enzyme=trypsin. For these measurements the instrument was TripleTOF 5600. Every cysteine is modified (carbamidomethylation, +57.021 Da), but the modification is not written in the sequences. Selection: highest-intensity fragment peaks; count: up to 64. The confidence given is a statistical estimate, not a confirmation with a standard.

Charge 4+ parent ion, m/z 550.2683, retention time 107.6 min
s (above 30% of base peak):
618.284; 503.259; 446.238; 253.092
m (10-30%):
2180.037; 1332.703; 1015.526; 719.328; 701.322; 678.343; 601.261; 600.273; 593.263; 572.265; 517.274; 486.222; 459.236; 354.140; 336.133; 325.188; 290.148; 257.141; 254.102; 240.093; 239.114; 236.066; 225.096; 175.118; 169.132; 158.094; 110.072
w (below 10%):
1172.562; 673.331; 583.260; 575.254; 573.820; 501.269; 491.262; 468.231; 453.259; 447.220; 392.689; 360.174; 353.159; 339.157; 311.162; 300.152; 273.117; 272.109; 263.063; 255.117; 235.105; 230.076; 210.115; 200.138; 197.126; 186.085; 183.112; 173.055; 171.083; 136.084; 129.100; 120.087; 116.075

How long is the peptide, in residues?
Residue count: 20.

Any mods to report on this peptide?
Yep: oxidation on M13 and deamidation on N15.

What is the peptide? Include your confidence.
1. DHTKPVQQVLADM[Oxidation]TN[Deamidated]GGVDR (99%)

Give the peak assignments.
110.072 imm. H, 158.094 y1-NH3, 173.055 int. N[Deamidated]G, 175.118 y1, 225.096 a2, 230.076 int. N[Deamidated]GG, 239.114 int. HT, 253.092 b2, 273.117 y2-NH3, 290.148 y2, 325.188 int. PVQ, 336.133 b3-H2O, 354.140 b3, 360.174 y7^2+, 446.238 y4, 459.236 b8-NH3^2+, 486.222 y5-NH3, 503.259 y5, 517.274 b9^2+, 573.820 b10^2+, 583.260 y11^2+, 600.273 y6-H2O, 601.261 y6-NH3, 618.284 y6, 701.322 y7-H2O, 719.328 y7, 1015.526 b9-H2O, 1332.703 b12